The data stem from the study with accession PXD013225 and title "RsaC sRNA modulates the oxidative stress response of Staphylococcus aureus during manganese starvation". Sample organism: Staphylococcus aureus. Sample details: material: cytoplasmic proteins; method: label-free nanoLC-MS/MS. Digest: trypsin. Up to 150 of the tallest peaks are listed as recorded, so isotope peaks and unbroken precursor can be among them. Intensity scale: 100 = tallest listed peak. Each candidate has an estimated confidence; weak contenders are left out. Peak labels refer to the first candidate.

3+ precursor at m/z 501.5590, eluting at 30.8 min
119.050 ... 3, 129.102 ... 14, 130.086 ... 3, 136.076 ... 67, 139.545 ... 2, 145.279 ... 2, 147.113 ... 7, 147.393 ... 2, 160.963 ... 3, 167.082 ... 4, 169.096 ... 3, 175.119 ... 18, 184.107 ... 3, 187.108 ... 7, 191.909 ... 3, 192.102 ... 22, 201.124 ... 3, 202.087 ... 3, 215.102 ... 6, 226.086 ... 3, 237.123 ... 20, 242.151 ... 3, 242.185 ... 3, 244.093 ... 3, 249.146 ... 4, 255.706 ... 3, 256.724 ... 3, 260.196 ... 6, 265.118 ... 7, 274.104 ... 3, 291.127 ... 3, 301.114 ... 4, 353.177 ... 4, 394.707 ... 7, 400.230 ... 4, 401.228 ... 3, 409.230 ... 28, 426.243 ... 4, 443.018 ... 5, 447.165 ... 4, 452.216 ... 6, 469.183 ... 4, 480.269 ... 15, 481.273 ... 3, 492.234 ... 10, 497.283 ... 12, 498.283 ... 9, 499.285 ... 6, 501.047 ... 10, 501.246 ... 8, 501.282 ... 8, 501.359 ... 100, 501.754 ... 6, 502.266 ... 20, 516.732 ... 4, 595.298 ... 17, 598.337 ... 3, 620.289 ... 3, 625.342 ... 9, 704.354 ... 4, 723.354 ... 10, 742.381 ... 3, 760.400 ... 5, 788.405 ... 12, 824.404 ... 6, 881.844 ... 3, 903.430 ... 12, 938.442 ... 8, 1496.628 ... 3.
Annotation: 175.119: y1, 409.230: y3, 480.269: y4, 595.298: y5, 723.354: y6, 824.404: y7, 938.442: y8, 265.118: b2, 353.177: y6-18^2, 237.123: a2, 169.096: internal-AP, 244.093: internal-DQ, 274.104: internal-TGD, 301.114: internal-GDQ, 136.076: imm Y, 481.273: y4 M+1
Candidate: YTGDQNTQDAPHR [0.99]
Mods: none
Monoisotopic mass: 1501.6546 Da
Error: +0.4 ppm
Intensity explained: 35%
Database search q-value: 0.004
Observed mass: 1501.655 Da
Specificity: one end was not made by the enzyme